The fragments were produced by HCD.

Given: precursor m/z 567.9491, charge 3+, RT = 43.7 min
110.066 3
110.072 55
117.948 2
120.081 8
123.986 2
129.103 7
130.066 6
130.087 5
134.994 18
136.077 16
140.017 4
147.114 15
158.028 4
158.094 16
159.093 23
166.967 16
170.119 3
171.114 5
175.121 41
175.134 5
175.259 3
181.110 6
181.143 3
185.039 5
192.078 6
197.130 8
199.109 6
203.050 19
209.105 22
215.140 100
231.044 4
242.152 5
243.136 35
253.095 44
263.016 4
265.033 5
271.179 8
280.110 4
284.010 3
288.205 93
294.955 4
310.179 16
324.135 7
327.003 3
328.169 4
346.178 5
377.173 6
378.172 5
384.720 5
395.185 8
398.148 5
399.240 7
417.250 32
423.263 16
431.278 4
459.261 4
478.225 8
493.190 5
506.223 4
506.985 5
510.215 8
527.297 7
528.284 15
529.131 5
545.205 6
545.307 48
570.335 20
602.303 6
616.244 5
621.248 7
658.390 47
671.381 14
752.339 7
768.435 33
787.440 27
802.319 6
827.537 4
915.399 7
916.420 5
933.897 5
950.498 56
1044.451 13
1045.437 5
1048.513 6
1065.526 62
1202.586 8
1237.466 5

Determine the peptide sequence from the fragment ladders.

The precursor is at m/z 567.9491, its charge is 3+, and its neutral mass is 1700.825 Da.

y series, C-terminal residue first, counted from water plus a proton (19.018):
y1 175.121: +156.103 = R
y2 288.205: +113.084 = L/I
y3 417.250: +129.045 = E
y4 545.307: +128.057 = Q
y5 658.390: +113.083 = L/I
y6 787.440: +129.050 = E
y7 950.498: +163.058 = Y
y8 1065.526: +115.028 = D
y9 1202.586: +137.060 = H
Taking the last y ion from MH+ leaves 499.25 = a stretch of undetermined residues

In the b series, reading runs from the N-terminus and begins at a proton (1.007):
b2 243.136: +242.129 = a gap (could be E + L/I, or K + N, in either order)
b ion 752.339: +509.203 = a stretch of undetermined residues
b ion 915.399: +163.060 = Y
b ion 1044.451: +129.052 = E

Joining the ladders at b 243.136 and y 1202.586: 257.12 = a gap (could be A + W, or E + K, or E + Q, in either order)

Putting the steps together: <gap 242.129><gap 257.12>HDYELQELR. This is not a full sequence. L is written for L/I.

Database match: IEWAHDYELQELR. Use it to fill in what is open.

242.129 = IE (calculated 242.127)
257.12 = WA (calculated 257.116)
Peptide mass: 1700.816 Da (calculated).

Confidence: 99%
Peak identities: 110.072 is imm H | 136.077 is imm Y | 158.094 is y(1)-NH3 | 159.093 is imm W | 175.121 is y(1) | 181.110 is int. AH-CO | 209.105 is int. AH | 215.140 is a(2) | 242.152 is int. LQ | 243.136 is b(2) | 253.095 is int. HD | 271.179 is y(2)-NH3 | 288.205 is y(2) | 395.185 is int. WAH | 399.240 is y(3)-H2O | 417.250 is y(3) | 510.215 is int. WAHD | 527.297 is y(4)-H2O | 528.284 is y(4)-NH3 | 545.205 is int. HDYE | 545.307 is y(4) | 658.390 is y(5) | 752.339 is b(6) | 787.440 is y(6) | 915.399 is b(7) | 950.498 is y(7) | 1044.451 is b(8) | 1048.513 is y(8)-NH3 | 1065.526 is y(8) | 1202.586 is y(9)